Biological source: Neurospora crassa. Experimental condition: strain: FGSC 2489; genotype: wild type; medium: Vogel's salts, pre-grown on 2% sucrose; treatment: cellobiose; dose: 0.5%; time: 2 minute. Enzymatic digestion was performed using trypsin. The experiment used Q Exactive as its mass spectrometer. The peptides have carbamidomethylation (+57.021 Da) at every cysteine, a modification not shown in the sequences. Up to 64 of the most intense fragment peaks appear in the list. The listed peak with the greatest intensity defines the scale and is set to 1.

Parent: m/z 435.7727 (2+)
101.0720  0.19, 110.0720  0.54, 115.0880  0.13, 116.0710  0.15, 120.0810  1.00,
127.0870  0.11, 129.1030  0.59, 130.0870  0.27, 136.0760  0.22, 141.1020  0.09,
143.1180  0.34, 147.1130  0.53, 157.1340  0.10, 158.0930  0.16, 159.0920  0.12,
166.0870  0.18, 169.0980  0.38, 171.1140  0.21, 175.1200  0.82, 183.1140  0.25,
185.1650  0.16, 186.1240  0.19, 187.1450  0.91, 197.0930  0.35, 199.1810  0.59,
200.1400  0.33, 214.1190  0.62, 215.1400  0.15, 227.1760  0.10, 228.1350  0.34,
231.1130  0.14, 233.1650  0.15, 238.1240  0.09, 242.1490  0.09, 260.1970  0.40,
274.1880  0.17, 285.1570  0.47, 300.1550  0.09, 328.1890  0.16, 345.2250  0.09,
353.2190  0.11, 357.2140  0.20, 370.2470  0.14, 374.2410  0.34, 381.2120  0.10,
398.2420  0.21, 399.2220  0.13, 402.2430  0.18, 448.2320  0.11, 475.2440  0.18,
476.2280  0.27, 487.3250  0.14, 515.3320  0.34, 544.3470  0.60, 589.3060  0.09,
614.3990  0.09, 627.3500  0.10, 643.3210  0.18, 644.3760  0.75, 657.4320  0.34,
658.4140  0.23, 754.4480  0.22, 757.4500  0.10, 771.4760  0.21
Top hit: VNLGLNLK
Confidence: confident
Formula: C39H71N11O11 | Calculated mass: 869.5335 Da | Matched intensity: 33% | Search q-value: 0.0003 | Species: Neurospora crassa | Order not fixed by the main ion series: none
Peak labels:
- 129.1030: y1-H2O
- 130.0870: y1-NH3
- 147.1130: y1
- 186.1240: a2
- 197.0930: b2-NH3
- 214.1190: b2
- 260.1970: y2
- 285.1570: int(NLG)
- 357.2140: y3-NH3
- 374.2410: y3
- 398.2420: int(NLGL)
- 487.3250: y4
- 544.3470: y5
- 657.4320: y6
- 754.4480: y7-NH3
- 771.4760: y7